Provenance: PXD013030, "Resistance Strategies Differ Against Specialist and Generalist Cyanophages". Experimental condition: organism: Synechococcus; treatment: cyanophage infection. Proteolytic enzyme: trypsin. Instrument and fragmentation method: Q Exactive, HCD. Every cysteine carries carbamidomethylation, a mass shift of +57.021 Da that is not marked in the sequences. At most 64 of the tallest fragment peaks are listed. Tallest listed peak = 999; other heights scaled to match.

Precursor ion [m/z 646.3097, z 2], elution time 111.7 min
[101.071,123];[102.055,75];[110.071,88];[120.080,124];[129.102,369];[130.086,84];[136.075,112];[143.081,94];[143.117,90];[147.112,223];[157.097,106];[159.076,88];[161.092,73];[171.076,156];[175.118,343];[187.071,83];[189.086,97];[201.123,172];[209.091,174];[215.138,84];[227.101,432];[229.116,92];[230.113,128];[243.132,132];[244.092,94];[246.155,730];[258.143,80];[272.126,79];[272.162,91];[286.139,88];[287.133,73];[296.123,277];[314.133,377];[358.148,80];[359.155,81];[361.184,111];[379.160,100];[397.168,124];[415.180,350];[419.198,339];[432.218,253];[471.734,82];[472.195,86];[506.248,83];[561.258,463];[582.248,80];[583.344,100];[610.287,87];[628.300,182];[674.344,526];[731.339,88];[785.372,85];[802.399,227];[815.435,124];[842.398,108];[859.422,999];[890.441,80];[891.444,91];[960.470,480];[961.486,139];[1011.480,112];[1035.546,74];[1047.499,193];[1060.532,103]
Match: [Acetyl]-TTSTGQLEADAR
Reliability: 99%
Modified residues: acetylation on the N-terminus
Calculated monoisotopic mass: 1290.6052 Da
Identified fragments: 859.422 y8; 246.155 y2; 674.344 y6; 960.470 y9; 561.258 y5; 227.101 b2-18; 314.133 b3-18; 415.180 b4-18; 175.118 y1; 432.218 y4; 802.399 y7; 1047.499 y10; 171.076 internal TS-18; 243.132 internal LE; 101.071 Q immonium; 361.184 y3; 189.086 internal TS; 159.076 internal TG; 785.372 y7-17; 215.138 internal LE-28; 187.071 internal AD; 471.734 y9-18^2; 102.055 E immonium; 161.092 internal TS-28; 287.133 internal TGQ